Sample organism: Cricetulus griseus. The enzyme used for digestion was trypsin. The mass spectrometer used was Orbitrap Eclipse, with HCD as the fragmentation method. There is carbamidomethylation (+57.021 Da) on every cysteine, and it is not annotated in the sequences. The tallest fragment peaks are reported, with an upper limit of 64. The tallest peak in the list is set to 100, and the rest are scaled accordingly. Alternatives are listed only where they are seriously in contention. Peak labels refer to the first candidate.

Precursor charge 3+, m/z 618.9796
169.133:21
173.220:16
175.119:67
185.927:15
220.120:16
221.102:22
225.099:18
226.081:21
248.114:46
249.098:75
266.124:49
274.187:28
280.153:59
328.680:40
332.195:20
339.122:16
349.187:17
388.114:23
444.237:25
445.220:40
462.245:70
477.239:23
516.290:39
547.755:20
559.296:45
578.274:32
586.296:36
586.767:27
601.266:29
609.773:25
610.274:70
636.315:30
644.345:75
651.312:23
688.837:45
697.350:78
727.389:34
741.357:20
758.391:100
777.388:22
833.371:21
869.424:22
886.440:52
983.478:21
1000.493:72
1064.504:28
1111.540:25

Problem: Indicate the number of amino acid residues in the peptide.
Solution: It has 16 residues.

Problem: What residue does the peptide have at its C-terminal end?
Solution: Arginine, symbol R.

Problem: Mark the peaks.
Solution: y1 (175.12) | b2-H2O (248.11) | b2-NH3 (249.10) | b2 (266.12) | y2 (274.19) | b5++ (280.15) | b6++ (328.68) | b4-H2O (444.24) | b4-NH3 (445.22) | b4 (462.25) | y4 (516.29) | b5 (559.30) | int(PPAQNQ) (636.32) | y5 (644.35) | y12-NH3++ (688.84) | y12++ (697.35) | b7 (727.39) | y6-NH3 (741.36) | y6 (758.39) | y7-NH3 (869.42) | y7 (886.44) | y8 (1000.49)

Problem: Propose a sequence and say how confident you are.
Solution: QHPVPPAQNQNQNQVR (confident)

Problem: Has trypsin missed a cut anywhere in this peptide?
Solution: No site was missed.

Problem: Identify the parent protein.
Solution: Zyxin (Zyx, A0A8C2L6K0), residues 321 to 336; the same sequence is also encoded elsewhere (other genes: 2).

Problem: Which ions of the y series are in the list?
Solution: y1, y2, y4, y5, y6, y7, y8 and y12.